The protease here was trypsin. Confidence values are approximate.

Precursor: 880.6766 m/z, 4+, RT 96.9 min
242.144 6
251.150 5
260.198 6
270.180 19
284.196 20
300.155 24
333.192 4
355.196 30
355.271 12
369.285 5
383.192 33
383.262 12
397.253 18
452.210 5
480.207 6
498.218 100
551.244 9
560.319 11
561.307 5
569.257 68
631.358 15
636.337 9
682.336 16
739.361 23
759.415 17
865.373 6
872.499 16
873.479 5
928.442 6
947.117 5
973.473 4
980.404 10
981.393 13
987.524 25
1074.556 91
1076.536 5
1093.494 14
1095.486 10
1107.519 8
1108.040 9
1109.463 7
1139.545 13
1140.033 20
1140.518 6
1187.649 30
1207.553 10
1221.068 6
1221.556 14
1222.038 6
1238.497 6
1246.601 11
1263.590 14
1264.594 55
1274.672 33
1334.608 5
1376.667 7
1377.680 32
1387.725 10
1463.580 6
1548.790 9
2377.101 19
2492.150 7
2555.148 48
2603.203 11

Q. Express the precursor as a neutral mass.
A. Mass (neutral) 3518.677 Da, computed as (m/z − 1.00728) × 4.

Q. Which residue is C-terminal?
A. Lysine, written K.

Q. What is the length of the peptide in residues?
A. Its length is 32 residues.

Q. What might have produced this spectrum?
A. [-17.0265]-QSALDALGLLNYGM[+15.9949]EHEGSM[+15.9949]LSISDLQAYHLK
Est. probability: 99%

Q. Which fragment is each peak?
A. 498.218 = b5 | 1074.556 = y9 | 569.257 = b6 | 2555.148 = y22 | 1274.672 = y11 | 383.192 = b4 | 355.196 = a4 | 1187.649 = y10 | 987.524 = y8 | 300.155 = int ALD | 739.361 = b8 | 284.196 = int LGL | 2377.101 = y21-CH4SO | 397.253 = y3 | 759.415 = y6 | 872.499 = y7 | 682.336 = b7 | 631.358 = y5 | 560.319 = y4 | 551.244 = b6-H2O | 480.207 = b5-H2O | 1221.068 = y21++ | 260.198 = y2 | 1334.608 = y23++ | 251.150 = int HL

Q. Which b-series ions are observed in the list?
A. b4, b5, b6, b7 and b8.

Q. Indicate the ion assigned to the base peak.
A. m/z 498.218 is identified as b5, representing the first 5 residues (QSALD), charge 1+.

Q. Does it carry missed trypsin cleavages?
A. Missed sites: 0.